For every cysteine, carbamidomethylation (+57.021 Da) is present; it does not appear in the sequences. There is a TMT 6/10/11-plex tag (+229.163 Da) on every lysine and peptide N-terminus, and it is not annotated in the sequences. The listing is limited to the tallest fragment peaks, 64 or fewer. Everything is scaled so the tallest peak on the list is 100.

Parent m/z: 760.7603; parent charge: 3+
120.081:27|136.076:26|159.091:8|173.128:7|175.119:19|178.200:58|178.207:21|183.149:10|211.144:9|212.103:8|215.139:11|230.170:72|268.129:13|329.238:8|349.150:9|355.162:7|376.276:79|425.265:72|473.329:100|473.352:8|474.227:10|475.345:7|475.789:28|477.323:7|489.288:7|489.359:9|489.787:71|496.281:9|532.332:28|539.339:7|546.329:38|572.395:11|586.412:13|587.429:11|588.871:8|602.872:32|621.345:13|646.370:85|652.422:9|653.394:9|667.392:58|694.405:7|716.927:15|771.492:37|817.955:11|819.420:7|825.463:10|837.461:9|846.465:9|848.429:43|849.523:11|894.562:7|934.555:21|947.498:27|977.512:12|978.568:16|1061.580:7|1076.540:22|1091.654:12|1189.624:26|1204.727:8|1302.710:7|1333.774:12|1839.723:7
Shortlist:
1. KFDEILEVSDGIMVAR	confident, 99%
Mods: only the fixed ones
Theoretical neutral mass: 2279.2601 Da
Precursor mass error: -0.5 ppm
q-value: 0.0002
Protein: Pyruvate kinase (Pklr, G3X925)
Organism: Mus musculus
Residues whose order the peaks leave open: F2-D3, S9-D10, I12-A15
Assignments:
120.081	imm F
175.119	y1
230.170	intact tag
425.265	b3^2
489.787	b4^2
546.329	b5^2
587.429	b1
602.872	b6^2
646.370	y6
667.392	b7^2
716.927	b8^2
817.955	b10^2
837.461	b11-H2O^2
846.465	b11^2
848.429	y8
849.523	b3
947.498	y9
978.568	b4
1076.540	y10
1091.654	b5
1189.624	y11
1204.727	b6
1302.710	y12
1333.774	b7

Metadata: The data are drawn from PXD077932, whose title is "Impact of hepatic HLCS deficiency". Species sampled: Mus musculus. Sample conditions: run type: fraction series; material: liver; genotype: Hlcs floxed; time: 24 h fasted; tmt mix: eGFP-injected control and iCre-injected Hlcs liver knockout; fraction: 6. Peptides were generated by digestion with trypsin. Note that the data were acquired on Orbitrap Fusion Lumos with HCD fragmentation.